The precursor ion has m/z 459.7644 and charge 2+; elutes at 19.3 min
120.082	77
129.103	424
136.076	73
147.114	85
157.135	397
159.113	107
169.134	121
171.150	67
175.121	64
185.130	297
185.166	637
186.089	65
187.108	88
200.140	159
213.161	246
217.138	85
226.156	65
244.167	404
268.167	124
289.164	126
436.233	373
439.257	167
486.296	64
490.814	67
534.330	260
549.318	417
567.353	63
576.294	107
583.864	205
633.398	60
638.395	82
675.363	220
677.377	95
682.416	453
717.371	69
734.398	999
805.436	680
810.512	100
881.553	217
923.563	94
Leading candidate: IAGQLFGGR (prob. 0.99)
Calculated monoisotopic mass: 917.5083 Da
Precursor mass error: +6.5 ppm
Bond coverage: 7 of 8
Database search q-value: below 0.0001
Protein match: Amidohydrolase family (DEACI_0295, A0A8S0VYG4)
Observed mass: 917.514 Da
What each peak is: y1 175.121 | y3 289.164 | y4 436.233 | y5 549.318 | y6 677.377 | y7 734.398 | y8 805.436 | b2 185.130 | y7-NH3 717.371 | a2 157.135 | int GQ 186.089 | immonium F 120.082
Probable co-eluting peptide: LVVSVAKPVLEPK, charge 3, m/z 460.30; its peaks: y1 147.114 | b2 213.161 | y2 244.167 | y4 486.296 | y6 682.416 | y7 810.512 | y8 881.553

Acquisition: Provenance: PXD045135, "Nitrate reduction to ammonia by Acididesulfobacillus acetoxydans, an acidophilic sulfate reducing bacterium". Organism: Acididesulfobacillus acetoxydans. Recorded for this sample: strain: DSM 29876; material: cells; medium: anoxic basal medium with glycerol and yeast extract; time: mid-exponential phase; treatment: nitrate as electron acceptor (20 mM nitrate). enzyme=trypsin. Data were collected with HCD fragmentation on Orbitrap Exploris 480.